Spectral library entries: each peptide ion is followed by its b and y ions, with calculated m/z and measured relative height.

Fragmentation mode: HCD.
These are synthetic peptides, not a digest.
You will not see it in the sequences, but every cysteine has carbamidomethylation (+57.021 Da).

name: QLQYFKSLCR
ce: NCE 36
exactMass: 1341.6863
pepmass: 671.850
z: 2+
mz: [175.119, 242.150, 335.150, 370.208, 405.718, 448.234, 487.250, 535.266, 551.279, 607.821, 663.361, 810.429, 973.492, 1101.551, 1214.635]
intensity: [350, 270, 120, 190, 20, 140, 110, 740, 30, 40, 900, 930, 1000, 760, 80]
assignment: ["y1", "b2", "y2", "b3", "y6++", "y3", "y7++", "y4", "y8++", "y9++", "y5", "y6", "y7", "y8", "y9"]

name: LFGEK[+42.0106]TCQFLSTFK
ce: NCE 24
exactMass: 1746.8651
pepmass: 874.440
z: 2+
mz: [147.113, 261.160, 294.181, 318.181, 395.229, 447.224, 482.261, 577.271, 595.345, 617.329, 633.813, 651.332, 715.853, 718.377, 742.413, 744.364, 817.898, 870.472, 878.408, 1006.466, 1030.503, 1131.550, 1153.535, 1266.619, 1301.656, 1353.651, 1430.698, 1454.698, 1487.720]
intensity: [120, 290, 170, 120, 240, 170, 630, 20, 210, 220, 30, 310, 100, 100, 240, 790, 650, 180, 40, 130, 500, 1000, 140, 150, 420, 60, 80, 10, 520]
assignment: ["y1", "b2", "y2", "b3", "y3", "b4", "y4", "b9++", "y5", "b5", "b10++", "y10++", "y11++", "b6", "y6", "y12++", "y13++", "y7", "b7", "b8", "y8", "y9", "b9", "b10", "y10", "b11", "y11", "b12", "y12"]

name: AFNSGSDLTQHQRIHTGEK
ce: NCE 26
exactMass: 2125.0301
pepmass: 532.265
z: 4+
mz: [147.113, 219.113, 333.156, 420.188, 420.738, 434.225, 483.264, 484.767, 521.606, 550.617, 553.297, 569.624, 598.627, 617.326, 636.649, 667.850, 685.672, 724.392, 781.905, 825.421, 853.932, 897.448]
intensity: [30, 310, 50, 20, 10, 20, 40, 50, 40, 110, 50, 370, 760, 60, 1000, 190, 80, 90, 160, 110, 440, 150]
assignment: ["y1", "b2", "b3", "b4", "y7++", "y4", "y12+++", "y8++", "y13+++", "y14+++", "y9++", "y15+++", "b16+++", "y10++", "y17+++", "y11++", "y18+++", "y12++", "y13++", "y14++", "y15++", "y16++"]

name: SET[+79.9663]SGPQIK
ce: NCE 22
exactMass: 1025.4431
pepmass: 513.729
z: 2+
mz: [147.113, 217.082, 260.197, 388.255, 398.096, 405.691, 470.213, 485.128, 485.308, 542.149, 542.330, 629.362, 767.261, 810.376, 880.345]
intensity: [260, 1000, 140, 20, 220, 30, 100, 70, 190, 60, 530, 480, 40, 870, 80]
assignment: ["y1", "b2", "y2", "y3", "b3", "y7++", "y8++", "b4", "y4", "b5", "y5", "y6", "b7", "y7", "b8"]

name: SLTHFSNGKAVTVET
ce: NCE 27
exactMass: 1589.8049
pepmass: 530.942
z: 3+
mz: [120.066, 201.123, 249.108, 302.171, 439.230, 486.749, 522.267, 571.801, 586.298, 619.330, 622.325, 645.328, 671.859, 673.330, 736.381, 787.373, 844.395, 972.490, 1043.527, 1142.595]
intensity: [1000, 200, 80, 30, 80, 40, 290, 210, 120, 30, 360, 20, 230, 60, 220, 60, 50, 50, 50, 60]
assignment: ["y1", "b2", "y2", "b3", "b4", "b9++", "b10++", "b11++", "b5", "y6", "b12++", "y12++", "b13++", "b6", "b14++", "b7", "b8", "b9", "b10", "b11"]

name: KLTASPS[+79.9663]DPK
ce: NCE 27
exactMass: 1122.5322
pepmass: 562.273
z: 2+
mz: [147.113, 242.186, 244.166, 343.234, 414.271, 501.303, 623.244, 710.276, 781.313, 880.381, 882.360, 995.445]
intensity: [30, 40, 1000, 10, 30, 50, 10, 20, 20, 200, 70, 30]
assignment: ["y1", "b2", "y2", "b3", "b4", "b5", "y5", "y6", "y7", "b8", "y8", "y9"]

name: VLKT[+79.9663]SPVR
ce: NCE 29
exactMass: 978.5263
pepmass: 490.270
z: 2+
mz: [175.119, 213.160, 341.255, 371.240, 384.194, 440.736, 458.272, 522.269, 639.286, 767.381, 880.465]
intensity: [160, 250, 100, 160, 1000, 910, 430, 60, 100, 310, 100]
assignment: ["y1", "b2", "b3", "y3", "y6++", "y7++", "y4", "b4", "y5", "y6", "y7"]

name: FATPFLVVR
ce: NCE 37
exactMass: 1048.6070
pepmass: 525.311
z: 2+
mz: [175.119, 219.113, 274.187, 320.160, 365.734, 373.256, 416.258, 486.340, 633.408, 730.461, 831.509, 902.546]
intensity: [150, 430, 60, 50, 220, 150, 20, 420, 500, 1000, 200, 100]
assignment: ["y1", "b2", "y2", "b3", "y6++", "y3", "y7++", "y4", "y5", "y6", "y7", "y8"]

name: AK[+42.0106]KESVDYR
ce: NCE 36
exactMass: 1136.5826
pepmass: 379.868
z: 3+
mz: [175.119, 242.150, 338.182, 453.209, 499.287, 552.278, 586.320, 639.310, 768.352, 896.447]
intensity: [220, 100, 1000, 240, 30, 30, 30, 80, 90, 30]
assignment: ["y1", "b2", "y2", "y3", "b4", "y4", "b5", "y5", "y6", "y7"]

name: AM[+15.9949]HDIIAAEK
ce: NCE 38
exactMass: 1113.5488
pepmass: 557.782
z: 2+
mz: [147.113, 219.080, 276.155, 347.193, 349.171, 356.139, 418.230, 448.745, 471.166, 531.314, 584.250, 644.398, 697.334, 759.425, 768.371, 839.408, 896.484]
intensity: [1000, 90, 370, 400, 30, 100, 550, 660, 490, 320, 340, 290, 170, 540, 140, 40, 230]
assignment: ["y1", "b2", "y2", "y3", "b6++", "b3", "y4", "y8++", "b4", "y5", "b5", "y6", "b6", "y7", "b7", "b8", "y8"]

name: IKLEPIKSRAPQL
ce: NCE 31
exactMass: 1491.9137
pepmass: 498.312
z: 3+
mz: [132.102, 242.186, 291.186, 355.270, 357.213, 400.243, 428.250, 456.785, 484.313, 505.311, 533.343, 568.861, 569.833, 581.366, 584.352, 626.375, 671.383, 681.417, 690.422, 694.450, 799.478, 912.562, 1009.615]
intensity: [320, 124, 31, 31, 52, 72, 21, 31, 72, 917, 21, 31, 186, 62, 31, 1000, 237, 206, 917, 41, 175, 21, 155]
assignment: ["y1", "b2", "b5++", "b3", "y3", "y7++", "y4", "y8++", "b4", "y9++", "b9++", "b10++", "y10++", "b5", "y5", "y11++", "y6", "b12++", "y12++", "b6", "y7", "y8", "y9"]